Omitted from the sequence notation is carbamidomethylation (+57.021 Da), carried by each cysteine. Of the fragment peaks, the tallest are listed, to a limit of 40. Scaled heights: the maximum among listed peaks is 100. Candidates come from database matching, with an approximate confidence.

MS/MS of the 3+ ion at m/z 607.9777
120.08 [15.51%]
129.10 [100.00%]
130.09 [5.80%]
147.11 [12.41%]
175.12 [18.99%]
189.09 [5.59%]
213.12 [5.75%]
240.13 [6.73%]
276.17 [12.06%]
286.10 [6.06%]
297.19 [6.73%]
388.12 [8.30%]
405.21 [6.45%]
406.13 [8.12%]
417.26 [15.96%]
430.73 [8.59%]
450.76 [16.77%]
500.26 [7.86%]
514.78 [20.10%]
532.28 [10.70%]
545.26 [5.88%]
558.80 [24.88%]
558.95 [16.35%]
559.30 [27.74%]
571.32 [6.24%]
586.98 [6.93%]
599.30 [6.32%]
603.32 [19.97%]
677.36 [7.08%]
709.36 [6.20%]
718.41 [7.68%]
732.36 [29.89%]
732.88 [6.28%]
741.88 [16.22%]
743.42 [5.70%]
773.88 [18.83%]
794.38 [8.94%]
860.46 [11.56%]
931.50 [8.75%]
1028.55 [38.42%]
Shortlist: {"FKEM[Oxidation]ELPAKEADKNR": 0.99}
Elemental formula: C78H128N22O26S
Bonds covered: 12 of 14
Residues whose order the peaks leave open: M4-E5, K13-N14
Annotation: imm F 120.08; y1 175.12; b2 276.17; PAK internal 297.19; EM[Oxidation]E-H2O internal 388.12; b3 405.21; EM[Oxidation]E internal 406.13; y3 417.26; y7^2 430.73; y9^2 514.78; y4 532.28; y14^3 558.95; y10^2 571.32; y5 603.32; y12-CH4SO^2 677.36; y12^2 709.36; y6 732.36; y13-CH4SO^2 741.88; y13^2 773.88; b6 794.38; y7 860.46; y8 931.50; y9 1028.55

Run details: The biological material was derived from Homo sapiens. Sample conditions: clinical group: histologically normal; time: fetal; material: gut; extract: basic reversed-phase peptide fractionation; method: basic reversed-phase fractionation, LTQ Orbitrap Elite; fraction: 02. The protein sample was treated with trypsin for digestion. Note that fragmentation was by HCD.